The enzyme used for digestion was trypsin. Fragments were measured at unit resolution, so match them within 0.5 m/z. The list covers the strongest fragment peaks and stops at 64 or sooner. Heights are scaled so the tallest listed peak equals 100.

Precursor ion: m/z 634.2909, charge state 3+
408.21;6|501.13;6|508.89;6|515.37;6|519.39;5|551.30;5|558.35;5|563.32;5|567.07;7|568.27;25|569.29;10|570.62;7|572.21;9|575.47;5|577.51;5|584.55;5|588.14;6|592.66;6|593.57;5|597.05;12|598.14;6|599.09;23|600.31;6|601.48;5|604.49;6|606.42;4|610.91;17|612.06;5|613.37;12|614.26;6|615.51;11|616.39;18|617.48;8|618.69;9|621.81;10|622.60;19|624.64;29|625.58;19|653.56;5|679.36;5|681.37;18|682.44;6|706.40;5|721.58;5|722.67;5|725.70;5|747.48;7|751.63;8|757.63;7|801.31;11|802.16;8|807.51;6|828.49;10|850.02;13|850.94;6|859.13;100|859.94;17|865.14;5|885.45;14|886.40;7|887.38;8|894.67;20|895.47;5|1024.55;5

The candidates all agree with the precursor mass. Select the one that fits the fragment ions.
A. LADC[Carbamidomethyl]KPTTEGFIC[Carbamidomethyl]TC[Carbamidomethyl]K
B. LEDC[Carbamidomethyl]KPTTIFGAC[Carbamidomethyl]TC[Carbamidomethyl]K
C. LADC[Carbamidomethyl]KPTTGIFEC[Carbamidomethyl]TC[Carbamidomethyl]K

Answer: A

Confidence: firm
Marked peaks: 408.21 = y3, 508.89 = b9++, 558.35 = y9++, 568.27 = y4, 569.29 = y4 isotope, 610.91 = b11++, 681.37 = y5, 682.44 = y5 isotope, 721.58 = y12++, 747.48 = b13++, 801.31 = y13++, 828.49 = y6, 850.02 = y14-H2O++, 859.13 = y14++, 885.45 = y7, 886.40 = y7 isotope, 887.38 = b8, 894.67 = y15++